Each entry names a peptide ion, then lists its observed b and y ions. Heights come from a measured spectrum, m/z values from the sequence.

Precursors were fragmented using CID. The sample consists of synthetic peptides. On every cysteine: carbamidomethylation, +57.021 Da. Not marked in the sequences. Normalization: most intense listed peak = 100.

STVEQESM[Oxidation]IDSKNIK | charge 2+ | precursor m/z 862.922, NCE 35
260.20;4.78 y2+
288.16;4.08 b3+
374.24;28.49 y3+
409.24;4.14 y7++
417.20;7.97 b4+
502.33;13.09 y4+
526.28;9.86 y9++
545.26;13.56 b5+
589.37;100.00 y5+
590.80;29.17 y10++
654.83;12.41 y11++
674.30;23.45 b6+
676.31;8.28 b12++
704.39;67.68 y6+
719.35;62.70 y12++
733.33;24.44 b13++
761.33;7.41 b7+
768.88;53.86 y13++
789.87;35.60 b14++
817.48;38.35 y7+
819.41;46.31 y14++
908.37;14.07 b8+
964.51;10.24 y8+
1021.45;20.68 b9+
1051.55;59.23 y9+
1136.48;31.71 b10+
1180.59;30.93 y10+
1223.51;3.09 b11+
1308.65;16.66 y11+
1351.60;8.68 b12+
1437.69;11.82 y12+
1465.65;12.60 b13+
1536.76;0.47 y13+
1578.73;21.85 b14+

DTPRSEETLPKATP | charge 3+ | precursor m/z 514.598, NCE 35
217.08;7.34 b2+
217.12;7.34 y2+
235.62;0.09 b4++
257.16;3.45 y5++
279.14;0.38 b5++
288.16;0.31 y3+
313.70;1.02 y6++
343.66;0.68 b6++
364.22;0.72 y7++
408.18;3.33 b7++
416.25;0.97 y4+
428.74;0.62 y8++
458.70;7.97 b8++
470.24;4.68 b4+
493.26;3.63 y9++
513.30;0.18 y5+
515.25;0.07 b9++
536.78;0.26 y10++
557.27;0.23 b5+
563.77;0.62 b10++
614.83;0.79 y11++
626.39;2.24 y6+
663.34;55.52 b12++
663.36;55.52 y12++
686.31;1.41 b6+
713.86;100.00 b13++
713.88;100.00 y13++
727.43;2.28 y7+
815.35;3.20 b7+
856.48;0.56 y8+
916.40;4.55 b8+
1029.48;3.48 b9+
1126.54;0.02 b10+

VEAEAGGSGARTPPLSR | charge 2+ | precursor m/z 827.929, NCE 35
262.15;1.10 y2+
300.16;0.96 b3+
375.24;0.38 y3+
429.20;2.56 b4+
449.27;0.80 y8++
472.29;3.39 y4+
493.24;0.31 b11++
500.24;0.81 b5+
521.29;2.01 y10++
549.80;2.07 y11++
557.26;2.19 b6+
569.34;34.11 y5+
578.32;4.03 y12++
592.29;4.07 b13++
613.83;61.62 y13++
614.28;61.62 b7+
670.39;15.33 y6+
678.35;2.27 y14++
697.36;1.31 b15++
701.31;1.25 b8+
713.87;100.00 y15++
758.33;0.65 b9+
778.39;1.93 y16++
829.37;0.08 b10+
897.53;0.54 y8+
954.55;0.72 y9+
985.47;12.44 b11+
1041.58;1.62 y10+
1086.52;14.87 b12+
1098.60;0.44 y11+
1155.62;1.10 y12+
1183.57;1.09 b13+
1226.66;0.56 y13+
1280.62;0.41 b14+
1393.71;3.52 b15+
1426.74;0.20 y15+
1480.74;10.20 b16+